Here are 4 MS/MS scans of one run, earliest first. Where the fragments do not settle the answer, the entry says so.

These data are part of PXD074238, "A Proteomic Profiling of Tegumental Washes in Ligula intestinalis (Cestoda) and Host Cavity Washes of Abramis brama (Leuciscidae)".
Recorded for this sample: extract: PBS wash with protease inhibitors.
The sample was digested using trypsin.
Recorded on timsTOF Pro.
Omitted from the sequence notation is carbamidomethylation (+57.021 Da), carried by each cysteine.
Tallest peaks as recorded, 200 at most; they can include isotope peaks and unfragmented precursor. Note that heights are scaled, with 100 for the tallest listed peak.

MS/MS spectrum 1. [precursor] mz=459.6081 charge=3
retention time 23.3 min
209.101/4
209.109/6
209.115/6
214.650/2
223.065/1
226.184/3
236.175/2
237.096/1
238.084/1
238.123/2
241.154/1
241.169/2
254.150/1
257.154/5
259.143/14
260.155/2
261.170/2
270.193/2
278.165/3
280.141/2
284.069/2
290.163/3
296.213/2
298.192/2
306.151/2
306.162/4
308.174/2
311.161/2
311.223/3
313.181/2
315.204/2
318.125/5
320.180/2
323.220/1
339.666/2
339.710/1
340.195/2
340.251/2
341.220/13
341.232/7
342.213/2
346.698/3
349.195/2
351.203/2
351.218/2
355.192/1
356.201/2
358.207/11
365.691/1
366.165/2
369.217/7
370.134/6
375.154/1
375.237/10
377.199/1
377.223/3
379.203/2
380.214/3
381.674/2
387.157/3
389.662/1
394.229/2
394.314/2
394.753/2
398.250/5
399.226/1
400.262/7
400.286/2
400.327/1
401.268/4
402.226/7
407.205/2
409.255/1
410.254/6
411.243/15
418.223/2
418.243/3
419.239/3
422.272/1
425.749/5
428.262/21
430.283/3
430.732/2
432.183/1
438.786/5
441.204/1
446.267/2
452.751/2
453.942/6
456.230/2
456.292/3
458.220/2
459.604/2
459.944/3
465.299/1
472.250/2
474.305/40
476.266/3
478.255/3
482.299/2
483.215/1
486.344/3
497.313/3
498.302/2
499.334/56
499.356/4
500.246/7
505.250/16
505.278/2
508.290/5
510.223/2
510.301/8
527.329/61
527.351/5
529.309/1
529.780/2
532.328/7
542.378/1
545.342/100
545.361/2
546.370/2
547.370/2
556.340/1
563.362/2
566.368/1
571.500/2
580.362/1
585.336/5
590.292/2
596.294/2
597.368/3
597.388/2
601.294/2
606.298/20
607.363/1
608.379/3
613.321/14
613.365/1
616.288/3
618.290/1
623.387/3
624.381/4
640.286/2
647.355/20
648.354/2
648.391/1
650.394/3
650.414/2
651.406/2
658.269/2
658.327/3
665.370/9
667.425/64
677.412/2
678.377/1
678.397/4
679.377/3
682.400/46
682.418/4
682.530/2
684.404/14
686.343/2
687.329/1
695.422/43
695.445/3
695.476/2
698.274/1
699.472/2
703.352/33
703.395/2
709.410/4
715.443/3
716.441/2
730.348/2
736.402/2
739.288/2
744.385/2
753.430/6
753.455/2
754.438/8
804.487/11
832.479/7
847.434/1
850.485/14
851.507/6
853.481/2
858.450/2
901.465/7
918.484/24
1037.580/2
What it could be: unassigned

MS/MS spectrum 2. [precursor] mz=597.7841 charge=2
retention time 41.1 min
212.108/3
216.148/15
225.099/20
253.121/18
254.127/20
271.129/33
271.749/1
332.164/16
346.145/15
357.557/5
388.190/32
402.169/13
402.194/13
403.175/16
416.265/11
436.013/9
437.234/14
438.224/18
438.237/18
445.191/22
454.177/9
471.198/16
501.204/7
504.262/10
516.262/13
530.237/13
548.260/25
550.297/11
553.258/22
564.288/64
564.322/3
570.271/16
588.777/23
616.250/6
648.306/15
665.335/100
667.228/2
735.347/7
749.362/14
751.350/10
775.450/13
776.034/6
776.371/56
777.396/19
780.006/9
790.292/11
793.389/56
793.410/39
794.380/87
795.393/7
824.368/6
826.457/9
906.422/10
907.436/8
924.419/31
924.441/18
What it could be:
1. [Formyl]-ELMQTQNFR [moderate, 80%]
Peak annotations:
- y5, 665.335
- y4, 564.288
- y6-NH3, 776.371
- y6, 793.389
- b2, 271.129
- y6-H2O++, 388.190
- p-H2O++, 588.777
- b2-H2O, 253.121
- y7, 924.441
- y5-NH3, 648.306
- b3, 402.169
- y7-H2O, 906.422

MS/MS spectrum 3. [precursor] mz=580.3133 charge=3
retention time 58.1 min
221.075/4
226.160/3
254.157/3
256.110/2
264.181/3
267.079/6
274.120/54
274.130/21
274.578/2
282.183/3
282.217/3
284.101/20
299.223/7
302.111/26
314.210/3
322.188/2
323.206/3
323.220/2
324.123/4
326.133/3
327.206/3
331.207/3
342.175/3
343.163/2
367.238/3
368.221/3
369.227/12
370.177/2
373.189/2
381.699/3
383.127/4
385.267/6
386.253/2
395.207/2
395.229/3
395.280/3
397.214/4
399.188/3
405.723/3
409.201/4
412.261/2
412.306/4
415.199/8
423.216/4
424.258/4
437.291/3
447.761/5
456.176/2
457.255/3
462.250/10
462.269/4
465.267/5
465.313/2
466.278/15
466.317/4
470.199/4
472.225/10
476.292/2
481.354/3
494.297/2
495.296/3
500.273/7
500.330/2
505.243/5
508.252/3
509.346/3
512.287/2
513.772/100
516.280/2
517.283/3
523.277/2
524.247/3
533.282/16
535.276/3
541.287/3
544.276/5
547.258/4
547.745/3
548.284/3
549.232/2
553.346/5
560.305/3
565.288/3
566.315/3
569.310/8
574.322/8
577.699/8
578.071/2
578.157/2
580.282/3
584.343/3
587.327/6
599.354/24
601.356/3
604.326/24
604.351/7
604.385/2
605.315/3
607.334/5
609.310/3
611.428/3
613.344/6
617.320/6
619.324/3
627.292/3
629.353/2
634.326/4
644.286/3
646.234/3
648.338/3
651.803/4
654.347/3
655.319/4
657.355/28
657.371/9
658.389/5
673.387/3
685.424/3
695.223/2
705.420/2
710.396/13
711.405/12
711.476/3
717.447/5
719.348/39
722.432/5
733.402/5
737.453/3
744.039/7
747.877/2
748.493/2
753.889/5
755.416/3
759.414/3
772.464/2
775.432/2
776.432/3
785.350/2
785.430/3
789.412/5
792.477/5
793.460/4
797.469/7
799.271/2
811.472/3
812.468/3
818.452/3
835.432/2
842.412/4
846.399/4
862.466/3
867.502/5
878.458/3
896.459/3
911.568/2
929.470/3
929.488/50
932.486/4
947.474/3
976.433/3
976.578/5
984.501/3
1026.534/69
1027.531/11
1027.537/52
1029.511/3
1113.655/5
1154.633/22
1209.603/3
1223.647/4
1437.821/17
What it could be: unassigned

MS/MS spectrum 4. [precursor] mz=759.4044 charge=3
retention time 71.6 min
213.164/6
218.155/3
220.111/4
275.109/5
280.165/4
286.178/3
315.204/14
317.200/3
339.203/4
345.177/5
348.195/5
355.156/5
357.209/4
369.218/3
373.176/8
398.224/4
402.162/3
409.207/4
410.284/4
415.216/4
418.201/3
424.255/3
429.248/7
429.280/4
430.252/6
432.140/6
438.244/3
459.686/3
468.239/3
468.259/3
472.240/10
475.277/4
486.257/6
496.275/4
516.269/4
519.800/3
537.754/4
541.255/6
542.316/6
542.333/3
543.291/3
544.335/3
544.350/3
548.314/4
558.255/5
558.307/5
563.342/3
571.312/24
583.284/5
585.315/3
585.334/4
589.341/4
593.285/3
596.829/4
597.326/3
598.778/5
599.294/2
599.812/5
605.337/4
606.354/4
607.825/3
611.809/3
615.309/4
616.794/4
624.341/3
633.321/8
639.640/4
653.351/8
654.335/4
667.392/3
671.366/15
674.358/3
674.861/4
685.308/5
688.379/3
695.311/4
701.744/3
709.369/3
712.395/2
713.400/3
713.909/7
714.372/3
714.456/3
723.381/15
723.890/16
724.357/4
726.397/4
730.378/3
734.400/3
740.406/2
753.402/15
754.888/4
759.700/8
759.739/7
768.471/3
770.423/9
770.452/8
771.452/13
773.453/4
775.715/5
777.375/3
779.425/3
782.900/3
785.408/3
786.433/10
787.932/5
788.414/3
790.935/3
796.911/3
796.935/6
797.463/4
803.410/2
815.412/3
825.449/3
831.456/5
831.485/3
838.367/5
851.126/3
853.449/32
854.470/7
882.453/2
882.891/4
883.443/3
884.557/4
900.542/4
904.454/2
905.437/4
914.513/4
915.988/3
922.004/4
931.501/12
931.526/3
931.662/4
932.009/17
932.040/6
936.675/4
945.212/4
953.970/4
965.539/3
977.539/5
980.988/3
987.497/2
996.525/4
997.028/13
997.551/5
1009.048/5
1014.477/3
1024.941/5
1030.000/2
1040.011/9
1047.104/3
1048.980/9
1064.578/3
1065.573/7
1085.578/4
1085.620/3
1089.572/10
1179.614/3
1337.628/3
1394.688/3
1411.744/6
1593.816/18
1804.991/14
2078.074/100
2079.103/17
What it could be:
1. VVSEGVLTM[Oxidation]VQETNVELNPAK as its M+3 isotope [low, 50%]
Peak annotations:
- b6, 571.312
- y6, 671.366
- y7-NH3, 753.402
- y3, 315.204
- y7 M+1, 771.452
- b5, 472.240
- y7, 770.452
- y6-H2O, 653.351
- y4, 429.248
- y6-NH3, 654.335
- b4, 415.216
- b3, 286.178
- y5, 542.333